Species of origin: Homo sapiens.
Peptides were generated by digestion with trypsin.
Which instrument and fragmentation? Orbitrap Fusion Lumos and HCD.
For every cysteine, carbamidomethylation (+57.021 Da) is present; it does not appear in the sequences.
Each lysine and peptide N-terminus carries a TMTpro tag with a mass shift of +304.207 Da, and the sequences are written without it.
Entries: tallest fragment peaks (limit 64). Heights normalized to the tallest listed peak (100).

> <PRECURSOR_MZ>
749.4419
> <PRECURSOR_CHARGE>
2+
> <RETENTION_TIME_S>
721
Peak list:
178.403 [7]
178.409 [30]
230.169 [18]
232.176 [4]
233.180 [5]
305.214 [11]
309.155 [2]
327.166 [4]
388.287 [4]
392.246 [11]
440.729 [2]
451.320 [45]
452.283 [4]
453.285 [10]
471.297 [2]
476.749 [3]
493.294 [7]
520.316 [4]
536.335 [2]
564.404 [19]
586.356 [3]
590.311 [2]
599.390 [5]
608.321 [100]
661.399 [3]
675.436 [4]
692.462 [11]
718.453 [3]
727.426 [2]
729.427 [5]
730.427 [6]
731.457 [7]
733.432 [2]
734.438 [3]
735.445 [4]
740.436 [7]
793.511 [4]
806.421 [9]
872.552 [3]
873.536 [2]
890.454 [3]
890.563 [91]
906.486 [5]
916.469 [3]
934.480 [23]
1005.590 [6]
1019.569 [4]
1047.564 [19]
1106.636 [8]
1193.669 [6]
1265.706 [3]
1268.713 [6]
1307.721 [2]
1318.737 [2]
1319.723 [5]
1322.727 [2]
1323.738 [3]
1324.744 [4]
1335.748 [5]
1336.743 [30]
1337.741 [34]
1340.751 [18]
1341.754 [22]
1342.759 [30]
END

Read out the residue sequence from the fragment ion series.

Precursor neutral mass is 1496.869 Da (m/z 749.4419, charge state 2+).

y ladder (C-terminus first), start = water + proton (19.018):
y1 451.320: +432.302 = K(+304.21)
y2 564.404: +113.084 = L/I
y3 692.462: +128.058 = Q
y4 793.511: +101.049 = T
y5 890.563: +97.052 = P
y6 1005.590: +115.027 = D
y7 1106.636: +101.046 = T
From the last y ion to the intact peptide (MH+): 391.24 = S with the terminal +304.21

From the N-terminus, the b series, with one proton (1.007) as its origin:
b1 392.246: +391.239 = S with the terminal +304.21
b2 493.294: +101.048 = T
b3 608.321: +115.027 = D
b5 806.421: +198.100 = a gap that may be P + T (this step gives no order)
b6 934.480: +128.059 = Q
b7 1047.564: +113.084 = L/I
End of the b ladder to MH+ - H2O: 432.30 = K(+304.21)

Calculated mass 1496.870 Da; matched peptide STDPTQIK. The mass differences alone cannot distinguish L from I.

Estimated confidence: high, 99%
Fragment annotation:
- 451.32: y1
- 564.40: y2
- 692.46: y3
- 793.51: y4
- 890.56: y5
- 1005.59: y6
- 1106.64: y7
- 392.25: b1
- 493.29: b2
- 608.32: b3
- 806.42: b5
- 934.48: b6
- 1047.56: b7
- 675.44: y3-NH3
- 872.55: y5-H2O
- 873.54: y5-NH3
- 590.31: b3-H2O
- 916.47: b6-H2O
- 906.49: a6
- 1019.57: a7
- 740.44: p-H2O++
- 309.16: int PTQ-H2O
- 327.17: int PTQ
- 305.21: intact tag